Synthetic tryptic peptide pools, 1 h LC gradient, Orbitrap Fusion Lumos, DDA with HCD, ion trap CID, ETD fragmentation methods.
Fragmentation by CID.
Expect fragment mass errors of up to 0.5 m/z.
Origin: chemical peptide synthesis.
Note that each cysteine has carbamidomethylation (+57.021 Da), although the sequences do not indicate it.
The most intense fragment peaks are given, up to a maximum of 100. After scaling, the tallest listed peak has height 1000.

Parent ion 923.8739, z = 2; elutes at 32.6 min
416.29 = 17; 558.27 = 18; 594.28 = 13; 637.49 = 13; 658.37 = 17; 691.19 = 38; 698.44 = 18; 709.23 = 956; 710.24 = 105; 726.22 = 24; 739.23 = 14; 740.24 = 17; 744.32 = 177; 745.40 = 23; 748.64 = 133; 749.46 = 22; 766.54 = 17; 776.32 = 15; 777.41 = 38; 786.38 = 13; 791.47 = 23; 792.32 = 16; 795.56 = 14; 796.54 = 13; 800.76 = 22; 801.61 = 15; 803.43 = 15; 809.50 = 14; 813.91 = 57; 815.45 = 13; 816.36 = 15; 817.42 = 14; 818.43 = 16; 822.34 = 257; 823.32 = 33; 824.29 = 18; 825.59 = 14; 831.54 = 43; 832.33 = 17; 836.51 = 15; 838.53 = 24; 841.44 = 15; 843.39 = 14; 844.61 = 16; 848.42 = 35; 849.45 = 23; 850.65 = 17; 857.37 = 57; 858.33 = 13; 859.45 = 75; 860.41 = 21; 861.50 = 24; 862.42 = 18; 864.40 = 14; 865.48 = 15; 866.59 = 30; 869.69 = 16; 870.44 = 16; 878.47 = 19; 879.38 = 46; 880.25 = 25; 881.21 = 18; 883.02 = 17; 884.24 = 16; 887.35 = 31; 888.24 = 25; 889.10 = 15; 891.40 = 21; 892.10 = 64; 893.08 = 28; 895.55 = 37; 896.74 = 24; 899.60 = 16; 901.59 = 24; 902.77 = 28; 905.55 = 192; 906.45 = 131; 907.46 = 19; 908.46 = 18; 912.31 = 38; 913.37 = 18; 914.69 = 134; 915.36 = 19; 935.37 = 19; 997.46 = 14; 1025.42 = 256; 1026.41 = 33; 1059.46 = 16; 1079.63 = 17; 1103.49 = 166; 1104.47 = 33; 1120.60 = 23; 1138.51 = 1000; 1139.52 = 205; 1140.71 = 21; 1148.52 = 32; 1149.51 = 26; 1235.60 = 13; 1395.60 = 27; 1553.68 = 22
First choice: MDSHSGEPALLPCGTCD
Confidence: 99%
Competing matches: none found
PTMs: only the fixed ones
Calculated mass: 1845.7332 Da
Precursor error: +0.0 ppm
Intensity explained: 65%
Measured neutral mass: 1845.733 Da
Specificity: one end was not made by the enzyme
Annotated peaks: y6-H2O (691.19) | y6 (709.23) | y6 13C (710.24) | b7-H2O (726.22) | b7 (744.32) | b7 13C (745.40) | y14-H2O(2+) (748.64) | y15(2+) (800.76) | y7 (822.34) | b9 (912.31) | b9 13C (913.37) | parent-H2O(2+) (914.69) | b10 (1025.42) | b10 13C (1026.41) | y10 (1103.49) | y10 13C (1104.47) | b11-H2O (1120.60) | b11 (1138.51) | b11 13C (1139.52) | b13 (1395.60) | b15 (1553.68)